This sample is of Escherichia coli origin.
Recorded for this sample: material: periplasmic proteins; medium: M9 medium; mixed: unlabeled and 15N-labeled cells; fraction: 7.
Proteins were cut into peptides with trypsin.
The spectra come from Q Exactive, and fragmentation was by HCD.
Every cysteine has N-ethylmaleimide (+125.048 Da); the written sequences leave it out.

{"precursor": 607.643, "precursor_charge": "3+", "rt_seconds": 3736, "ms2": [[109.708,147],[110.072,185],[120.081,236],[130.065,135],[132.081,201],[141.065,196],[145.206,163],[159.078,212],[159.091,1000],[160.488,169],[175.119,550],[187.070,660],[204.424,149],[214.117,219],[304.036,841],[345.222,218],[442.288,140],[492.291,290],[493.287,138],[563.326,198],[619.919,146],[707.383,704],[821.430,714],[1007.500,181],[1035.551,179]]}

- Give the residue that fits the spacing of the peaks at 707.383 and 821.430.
  The distance between the peaks is 114.047, which fits the residue mass of asparagine (N), 114.043.

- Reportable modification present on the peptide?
  No, none.

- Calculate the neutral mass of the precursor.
  It comes to 1819.907 Da, via (m/z − 1.00728) × 3.

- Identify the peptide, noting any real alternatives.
  GEVNLGMIWNGSAFVAR
Certainty: near certain, 99%
Other candidates: none close

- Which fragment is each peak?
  {"175.119": "y1", "345.222": "y3", "492.291": "y4", "563.326": "y5", "707.383": "y7", "821.430": "y8", "1007.500": "y9", "187.070": "b2", "159.078": "a2", "214.117": "internal VN", "120.081": "imm. F", "159.091": "imm. W"}

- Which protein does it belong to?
  Spermidine/putrescine-binding periplasmic protein (potD, P0AFK9), residues 221 to 237.